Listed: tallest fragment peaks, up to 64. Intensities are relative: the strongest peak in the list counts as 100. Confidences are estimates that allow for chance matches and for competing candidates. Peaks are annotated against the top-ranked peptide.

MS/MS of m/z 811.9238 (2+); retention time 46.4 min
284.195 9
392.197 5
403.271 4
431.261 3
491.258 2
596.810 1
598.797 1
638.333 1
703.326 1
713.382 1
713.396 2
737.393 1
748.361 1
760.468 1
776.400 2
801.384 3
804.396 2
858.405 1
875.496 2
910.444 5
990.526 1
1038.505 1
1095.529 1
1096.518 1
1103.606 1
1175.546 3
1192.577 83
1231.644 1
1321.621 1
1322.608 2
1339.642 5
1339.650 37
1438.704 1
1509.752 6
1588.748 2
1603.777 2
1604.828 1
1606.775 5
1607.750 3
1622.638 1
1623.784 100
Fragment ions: 284.195 -> b3, 392.197 -> y4, 403.271 -> a4, 431.261 -> b4, 491.258 -> y5, 638.333 -> y6, 713.396 -> b7, 776.400 -> y15 2+, 910.444 -> y9, 1038.505 -> y10, 1095.529 -> y11, 1175.546 -> y12-NH3, 1192.577 -> y12, 1231.644 -> b12, 1321.621 -> y13-H2O, 1322.608 -> y13-NH3, 1339.650 -> y13, 1438.704 -> y14
Sequence: ALVFPGQGSQFVGMGK
ID confidence: almost certain
Alternative assignments: none found
Chemical formula: C74H115N19O20S; Bonds covered: 10 of 15; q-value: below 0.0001; Source protein: Malonyl CoA-acyl carrier protein transacylase (fabD, A0A3M7TD08); Location: 3-18; Organism: Chryseobacterium nematophagum; Stretches of unproven order: G8-Q10, G13-K16
Probably co-isolated: NGSFDIDDRISLGSK, charge 2, m/z 812.40; its peaks: 760.468 -> y7, 875.496 -> y8, 990.526 -> y9, 1103.606 -> y10, 1509.752 -> y14

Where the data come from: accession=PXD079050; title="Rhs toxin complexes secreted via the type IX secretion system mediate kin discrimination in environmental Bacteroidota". Biological source: Chryseobacterium nematophagum. Experimental condition: material: culture supernatant (secreted proteins); genotype: wild type; time: overnight culture; extract: TCA precipitation. The sample was digested using trypsin. Instrument | timsTOF HT.